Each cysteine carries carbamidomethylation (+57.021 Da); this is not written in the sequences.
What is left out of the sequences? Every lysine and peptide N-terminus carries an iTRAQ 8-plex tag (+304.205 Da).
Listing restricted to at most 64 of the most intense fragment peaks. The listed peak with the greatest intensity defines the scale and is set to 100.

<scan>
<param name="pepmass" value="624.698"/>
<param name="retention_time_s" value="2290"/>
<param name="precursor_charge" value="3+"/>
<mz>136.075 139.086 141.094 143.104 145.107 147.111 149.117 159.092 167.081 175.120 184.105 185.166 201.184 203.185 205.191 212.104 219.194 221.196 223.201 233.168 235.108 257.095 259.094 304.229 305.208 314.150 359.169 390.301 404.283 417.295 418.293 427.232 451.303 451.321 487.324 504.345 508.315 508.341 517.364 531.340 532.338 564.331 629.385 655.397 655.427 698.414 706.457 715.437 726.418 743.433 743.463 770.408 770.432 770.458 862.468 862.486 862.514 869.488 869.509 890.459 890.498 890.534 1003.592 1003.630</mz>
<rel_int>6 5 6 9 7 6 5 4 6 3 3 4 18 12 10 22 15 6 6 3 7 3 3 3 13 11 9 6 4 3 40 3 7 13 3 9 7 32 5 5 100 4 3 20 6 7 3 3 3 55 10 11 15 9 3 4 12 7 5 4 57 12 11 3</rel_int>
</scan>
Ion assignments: 451.32 y1 | 508.34 y2 | 655.40 y3 | 770.43 y4 | 869.51 y5 | 418.29 b1 | 532.34 b2 | 629.39 b3 | 743.43 b4 | 890.50 b5 | 1003.59 b6 | 726.42 b4-NH3 | 390.30 a1 | 504.35 a2 | 715.44 a4 | 212.10 int. NP | 359.17 int. PNF
Peptide: LNPNFLVDFGK
Reliability: firm, 99%
Modifications: only the fixed ones
Intensity explained: 57%
Bonds covered: 10 of 10
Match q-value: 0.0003
Source protein: Methanethiol oxidase (SELENBP1, A0ABI7Z859)
Organism: Felis catus
Residues whose order the peaks leave open: none

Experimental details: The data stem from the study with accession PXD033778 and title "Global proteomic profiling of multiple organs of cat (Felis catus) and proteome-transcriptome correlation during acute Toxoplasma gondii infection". organism=Felis catus. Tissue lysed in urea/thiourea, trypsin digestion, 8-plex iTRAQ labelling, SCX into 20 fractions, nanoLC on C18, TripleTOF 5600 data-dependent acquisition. Experimental condition: time: 7 days post-infection. Proteins were cut into peptides with trypsin. What were the spectra measured on? TripleTOF 5600.